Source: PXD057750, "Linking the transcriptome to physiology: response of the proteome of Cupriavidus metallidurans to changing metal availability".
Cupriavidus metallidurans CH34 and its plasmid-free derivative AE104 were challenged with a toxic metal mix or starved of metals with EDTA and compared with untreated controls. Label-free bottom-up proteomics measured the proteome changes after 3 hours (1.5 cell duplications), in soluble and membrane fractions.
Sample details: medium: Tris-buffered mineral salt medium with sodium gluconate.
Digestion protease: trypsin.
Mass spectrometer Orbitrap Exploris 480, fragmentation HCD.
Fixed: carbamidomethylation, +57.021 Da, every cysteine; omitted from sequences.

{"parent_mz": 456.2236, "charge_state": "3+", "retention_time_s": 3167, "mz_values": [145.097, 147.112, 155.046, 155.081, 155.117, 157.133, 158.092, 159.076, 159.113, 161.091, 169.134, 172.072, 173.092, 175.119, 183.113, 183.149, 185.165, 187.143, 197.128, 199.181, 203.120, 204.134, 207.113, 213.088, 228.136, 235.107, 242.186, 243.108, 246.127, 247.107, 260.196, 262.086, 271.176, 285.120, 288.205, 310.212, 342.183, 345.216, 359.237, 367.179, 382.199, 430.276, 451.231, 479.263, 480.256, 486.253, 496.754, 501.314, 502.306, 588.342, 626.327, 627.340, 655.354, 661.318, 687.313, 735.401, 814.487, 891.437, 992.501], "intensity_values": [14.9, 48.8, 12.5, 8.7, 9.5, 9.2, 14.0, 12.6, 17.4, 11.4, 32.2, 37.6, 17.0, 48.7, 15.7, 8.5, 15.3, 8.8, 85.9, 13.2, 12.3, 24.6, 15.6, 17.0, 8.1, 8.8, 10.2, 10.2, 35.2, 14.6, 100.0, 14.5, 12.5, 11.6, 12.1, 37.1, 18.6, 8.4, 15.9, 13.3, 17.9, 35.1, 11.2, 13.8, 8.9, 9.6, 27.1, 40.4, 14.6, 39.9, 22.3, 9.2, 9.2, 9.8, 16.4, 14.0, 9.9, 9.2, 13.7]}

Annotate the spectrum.
147.112 (y(1)), 204.134 (y(2)), 479.263 (y(4)), 626.327 (y(5)), 382.199 (y(6)++), 891.437 (y(8)), 992.501 (y(9)), 496.754 (y(9)++), 262.086 (b(2))

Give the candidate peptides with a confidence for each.
TCITGAHFFQGK, 0.99